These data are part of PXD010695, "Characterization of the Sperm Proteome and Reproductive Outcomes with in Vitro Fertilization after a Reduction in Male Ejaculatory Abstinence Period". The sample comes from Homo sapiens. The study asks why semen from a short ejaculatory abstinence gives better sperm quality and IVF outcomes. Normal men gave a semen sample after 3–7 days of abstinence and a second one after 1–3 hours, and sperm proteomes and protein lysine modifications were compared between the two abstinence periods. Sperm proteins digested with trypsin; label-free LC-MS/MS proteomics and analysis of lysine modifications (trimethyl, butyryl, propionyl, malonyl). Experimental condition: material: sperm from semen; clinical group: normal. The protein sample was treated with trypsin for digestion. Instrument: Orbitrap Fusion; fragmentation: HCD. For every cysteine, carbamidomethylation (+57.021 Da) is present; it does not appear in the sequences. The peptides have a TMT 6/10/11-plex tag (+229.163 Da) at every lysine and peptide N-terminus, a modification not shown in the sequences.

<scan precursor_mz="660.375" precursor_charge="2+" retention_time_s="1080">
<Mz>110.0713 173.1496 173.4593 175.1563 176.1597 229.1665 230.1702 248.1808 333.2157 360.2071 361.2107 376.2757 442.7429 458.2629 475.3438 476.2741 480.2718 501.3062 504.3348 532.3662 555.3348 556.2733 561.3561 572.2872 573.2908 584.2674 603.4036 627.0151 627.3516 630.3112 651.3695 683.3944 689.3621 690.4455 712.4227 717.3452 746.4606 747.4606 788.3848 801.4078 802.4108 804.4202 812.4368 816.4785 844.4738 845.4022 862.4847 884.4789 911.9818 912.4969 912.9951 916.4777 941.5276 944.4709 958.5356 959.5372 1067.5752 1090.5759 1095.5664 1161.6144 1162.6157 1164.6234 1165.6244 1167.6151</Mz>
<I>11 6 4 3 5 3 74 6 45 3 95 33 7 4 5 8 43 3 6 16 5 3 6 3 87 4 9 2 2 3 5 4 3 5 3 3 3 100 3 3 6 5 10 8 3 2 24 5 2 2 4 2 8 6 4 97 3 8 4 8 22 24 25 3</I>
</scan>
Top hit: MPN[Deamidated]GSAGVK
How sure: 0.99
PTMs: deamidation on N3; Chemical formula: C51[13C]8H100N12[15N]2O17S; Matched intensity: 72%; Bond coverage: 8 of 8; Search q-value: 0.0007; Taxon: Homo sapiens; Observed mass: 1318.735 Da; Residues whose order the peaks leave open: none
Identified fragments:
ion	m/z
whole tag	230.1702
a1	333.2157
b1	361.2107
y1	376.2757
b2	458.2629
y2	475.3438
y8²⁺	480.2718
y3	532.3662
b3	573.2908
y4	603.4036
b4	630.3112
precursor-H2O²⁺	651.3695
b5	717.3452
y6	747.4606
b6	788.3848
y7-H2O	844.4738
b7	845.4022
y7	862.4847
a8	916.4777
y8-H2O	941.5276
b8	944.4709
y8	959.5372